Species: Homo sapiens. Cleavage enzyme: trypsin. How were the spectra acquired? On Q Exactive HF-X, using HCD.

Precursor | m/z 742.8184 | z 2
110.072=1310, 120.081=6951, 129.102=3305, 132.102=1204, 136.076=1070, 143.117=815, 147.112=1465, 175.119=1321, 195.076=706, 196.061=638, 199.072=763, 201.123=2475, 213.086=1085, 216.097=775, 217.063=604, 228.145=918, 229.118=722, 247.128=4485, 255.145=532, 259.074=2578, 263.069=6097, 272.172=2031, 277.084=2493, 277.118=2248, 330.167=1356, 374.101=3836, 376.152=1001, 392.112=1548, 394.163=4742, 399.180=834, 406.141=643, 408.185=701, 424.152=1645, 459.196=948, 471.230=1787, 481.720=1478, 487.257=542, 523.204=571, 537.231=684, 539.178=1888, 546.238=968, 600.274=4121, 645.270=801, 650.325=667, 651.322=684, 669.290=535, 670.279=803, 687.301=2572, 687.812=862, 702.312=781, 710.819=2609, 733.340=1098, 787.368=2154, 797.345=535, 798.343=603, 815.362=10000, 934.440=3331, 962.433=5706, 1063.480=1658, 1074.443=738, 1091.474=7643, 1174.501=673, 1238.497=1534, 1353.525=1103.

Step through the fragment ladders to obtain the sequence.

With m/z 742.8184 and charge 2+, the precursor has a neutral mass of 1483.622 Da.

The y ions, taken from the C-terminus, build up from water plus a proton (19.018):
y1 132.102: +113.084 = L/I
y2 247.128: +115.026 = D
y3 394.163: +147.035 = M(+15.99)
y4 523.204: +129.041 = E
y5 670.279: +147.075 = F
y6 798.343: +128.064 = Q
MH+ - last y ion: 686.29 = an unassigned stretch

Starting from a proton (1.007), the b series reads from the N-terminus:
b2 228.145: +227.138 = a gap that fits A + R, or L/I + N, or Q + V (order open)
b? 471.230: +243.085 = a gap that fits D + Q, or E + N, or G + W (order open)
b? 600.274: +129.044 = E
b? 687.301: +87.027 = S
b? 815.362: +128.061 = Q
b? 962.433: +147.071 = F
b? 1091.474: +129.041 = E
b? 1238.497: +147.023 = M(+15.99)
b? 1353.525: +115.028 = D
Mass difference, last b ion to MH+ minus H2O: 113.09 = L/I

Putting the steps together: (227.138 Da)(243.085 Da)ESQFEM(ox)DL. This is not a full sequence. Read L as L or I.

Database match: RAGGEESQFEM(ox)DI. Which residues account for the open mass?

RA weighs 227.138, for the gap of 227.138.
GGE weighs 243.086, for the gap of 243.085.
The whole peptide comes to 1483.625 Da, against 1483.622 measured.

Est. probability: 99%
Annotation:
815.362: b8
1091.474: b10
120.081: Imm-F
263.069: internal M(ox)D
962.433: b9
394.163: y3
247.128: y2
600.274: b6
374.101: internal EM(ox)D-H2O
934.440: a9
710.819: precursor-CH4SO²⁺
259.074: internal EM(ox)-H2O
687.301: b7
277.084: internal EM(ox)
277.118: internal FE
787.368: a8
539.178: internal FEM(ox)D
471.230: b5
1063.480: a10
424.152: internal FEM(ox)
392.112: internal EM(ox)D
1238.497: b11
481.720: b9²⁺
330.167: y3-CH4SO
132.102: y1
1353.525: b12
376.152: y3-H2O
546.238: b10²⁺
228.145: b2
399.180: b8-H2O²⁺
670.279: y5
216.097: internal SQ
1074.443: b10-NH3
229.118: y2-H2O
408.185: b8²⁺
537.231: b10-H2O²⁺
406.141: internal FEM(ox)-H2O
798.343: y6
523.204: y4
669.290: b7-H2O
797.345: b8-H2O